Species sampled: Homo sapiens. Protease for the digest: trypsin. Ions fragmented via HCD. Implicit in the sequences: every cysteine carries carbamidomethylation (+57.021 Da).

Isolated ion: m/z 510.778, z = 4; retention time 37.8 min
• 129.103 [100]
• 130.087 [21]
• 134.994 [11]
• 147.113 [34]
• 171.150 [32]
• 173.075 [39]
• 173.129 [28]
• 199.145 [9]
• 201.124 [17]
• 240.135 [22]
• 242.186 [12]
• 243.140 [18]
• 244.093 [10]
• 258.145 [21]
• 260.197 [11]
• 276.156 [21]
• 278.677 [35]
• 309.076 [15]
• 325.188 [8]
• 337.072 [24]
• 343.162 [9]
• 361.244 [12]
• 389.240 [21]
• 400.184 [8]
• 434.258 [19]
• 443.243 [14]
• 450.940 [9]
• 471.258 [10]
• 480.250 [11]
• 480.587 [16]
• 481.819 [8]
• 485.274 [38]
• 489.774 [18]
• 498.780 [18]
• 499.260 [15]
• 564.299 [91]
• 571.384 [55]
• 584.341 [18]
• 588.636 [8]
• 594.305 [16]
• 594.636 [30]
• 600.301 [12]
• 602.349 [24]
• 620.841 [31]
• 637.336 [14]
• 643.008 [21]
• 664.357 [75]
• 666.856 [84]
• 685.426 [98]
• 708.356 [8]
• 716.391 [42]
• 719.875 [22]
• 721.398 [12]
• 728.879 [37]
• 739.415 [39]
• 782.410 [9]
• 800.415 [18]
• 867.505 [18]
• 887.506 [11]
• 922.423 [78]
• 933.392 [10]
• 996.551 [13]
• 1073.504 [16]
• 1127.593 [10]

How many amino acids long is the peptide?
It contains 17 residues.

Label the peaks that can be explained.
y1 at 147.113, y2 at 276.156, y3 at 389.240, y5 at 602.349, y6 at 739.415, y7 at 867.505, y7++ at 434.258, y8 at 996.551, y8++ at 498.780, y9 at 1127.593, y9++ at 564.299, y10++ at 620.841, y11++ at 664.357, y11+++ at 443.243, y12++ at 728.879, y15+++ at 600.301, y16+++ at 643.008, b2 at 242.186, b4 at 485.274, b4++ at 243.140, b5 at 584.341, b7 at 800.415, b12++ at 719.875, b12+++ at 480.250, y1-H2O at 129.103, y1-NH3 at 130.087, y2-H2O at 258.145, y6-H2O at 721.398, y8-H2O++ at 489.774, b7-H2O at 782.410, internal SL-CO at 173.129, internal SL at 201.124, internal QD at 244.093, internal QDV at 343.162, internal KQDV at 471.258, b12+++ isotope at 480.587

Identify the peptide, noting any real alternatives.
IKQDVESLMEKHNVLEK, probability 99%